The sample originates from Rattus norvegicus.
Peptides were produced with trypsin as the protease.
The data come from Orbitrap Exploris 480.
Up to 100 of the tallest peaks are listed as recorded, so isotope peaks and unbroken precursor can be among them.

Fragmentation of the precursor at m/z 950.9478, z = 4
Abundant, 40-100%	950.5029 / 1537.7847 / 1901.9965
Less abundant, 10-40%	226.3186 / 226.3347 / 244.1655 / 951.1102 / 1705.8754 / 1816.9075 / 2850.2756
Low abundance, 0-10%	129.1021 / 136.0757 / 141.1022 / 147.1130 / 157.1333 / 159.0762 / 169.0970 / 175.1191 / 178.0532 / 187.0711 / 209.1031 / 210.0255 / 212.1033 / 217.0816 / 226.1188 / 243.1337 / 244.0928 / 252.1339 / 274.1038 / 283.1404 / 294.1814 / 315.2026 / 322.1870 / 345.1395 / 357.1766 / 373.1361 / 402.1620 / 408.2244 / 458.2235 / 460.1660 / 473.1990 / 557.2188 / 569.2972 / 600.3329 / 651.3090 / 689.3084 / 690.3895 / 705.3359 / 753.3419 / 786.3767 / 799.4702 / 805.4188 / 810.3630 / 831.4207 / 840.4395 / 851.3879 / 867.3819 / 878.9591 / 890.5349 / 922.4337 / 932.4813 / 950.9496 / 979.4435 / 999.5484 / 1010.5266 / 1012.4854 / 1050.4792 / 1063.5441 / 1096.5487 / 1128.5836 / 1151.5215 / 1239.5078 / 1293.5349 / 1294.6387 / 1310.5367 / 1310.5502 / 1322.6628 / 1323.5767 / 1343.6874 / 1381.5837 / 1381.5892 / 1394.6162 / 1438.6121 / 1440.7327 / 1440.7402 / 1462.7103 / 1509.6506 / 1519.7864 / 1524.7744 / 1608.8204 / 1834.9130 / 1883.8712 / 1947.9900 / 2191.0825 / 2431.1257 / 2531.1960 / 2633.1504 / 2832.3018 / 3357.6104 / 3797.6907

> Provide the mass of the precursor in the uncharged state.
Take the m/z, subtract 1.00728, multiply what remains by 4, and you get 3799.762 Da.

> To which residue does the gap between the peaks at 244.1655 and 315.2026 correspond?
Here the gap is 71.0371, a match for alanine (A) with its residue mass of 71.0371.

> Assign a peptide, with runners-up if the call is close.
1. GEGESPPVNGADEAAGATGDAIEPAPPSQEAEAKGEVAPK: very strong, 99%

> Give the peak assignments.
  147.11 y1
  244.17 y2
  315.20 y3
  600.33 y6
  799.47 y8
  999.55 y10
  1128.58 y11
  1343.69 y13
  1440.73 y14
  1537.78 y15
  1608.82 y16
  1705.88 y17
  569.30 y17+++
  1834.91 y18
  1947.99 y19
  2191.08 y22
  187.07 b2
  244.09 b3
  373.14 b4
  460.17 b5
  557.22 b6
  753.34 b8
  867.38 b9
  1239.51 b13
  1310.55 b14
  1381.59 b15
  1438.61 b16
  1509.65 b17
  129.10 y1-H2O
  1519.79 y15-H2O
  1816.91 y18-H2O
  1293.53 b14-NH3
  159.08 a2
  345.14 a4
  950.95 precursor++++
  141.10 PA-CO internal
  169.10 PA internal
  217.08 ES internal
  243.13 IE internal
  274.10 GES internal
  294.18 PPV internal
  357.18 GDAI internal
  408.22 PPVN internal

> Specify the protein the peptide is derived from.
MARCKS-related protein (Marcksl1, Q9EPH2), residues 44 to 83.

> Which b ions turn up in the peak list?
b2, b3, b4, b5, b6, b8, b9, b13, b14, b15, b16 and b17.

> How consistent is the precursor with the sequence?
By calculation the m/z is 950.9488, which means an error of -1.0 ppm.

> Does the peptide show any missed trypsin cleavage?
The number of missed sites is 1: after K34.